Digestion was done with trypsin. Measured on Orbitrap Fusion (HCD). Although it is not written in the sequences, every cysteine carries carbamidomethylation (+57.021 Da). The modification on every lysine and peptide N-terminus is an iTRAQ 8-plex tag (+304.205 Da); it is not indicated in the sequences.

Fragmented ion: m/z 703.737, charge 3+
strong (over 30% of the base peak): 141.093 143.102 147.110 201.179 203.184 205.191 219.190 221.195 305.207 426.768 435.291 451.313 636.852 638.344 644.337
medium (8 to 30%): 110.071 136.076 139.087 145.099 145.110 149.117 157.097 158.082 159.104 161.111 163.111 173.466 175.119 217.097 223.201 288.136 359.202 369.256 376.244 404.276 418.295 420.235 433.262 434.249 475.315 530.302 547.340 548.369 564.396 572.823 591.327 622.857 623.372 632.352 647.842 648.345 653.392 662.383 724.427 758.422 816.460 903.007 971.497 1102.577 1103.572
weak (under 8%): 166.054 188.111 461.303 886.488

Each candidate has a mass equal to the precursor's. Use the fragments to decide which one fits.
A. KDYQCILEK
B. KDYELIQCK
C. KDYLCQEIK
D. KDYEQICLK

D (KDYEQICLK).

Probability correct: 0.99
Assigned peaks: 136.076 [immonium Y], 305.207 [whole tag], 369.256 [b1++], 426.768 [b2++], 451.313 [y1], 564.396 [y2], 572.823 [b4++], 636.852 [b5++], 724.427 [y3]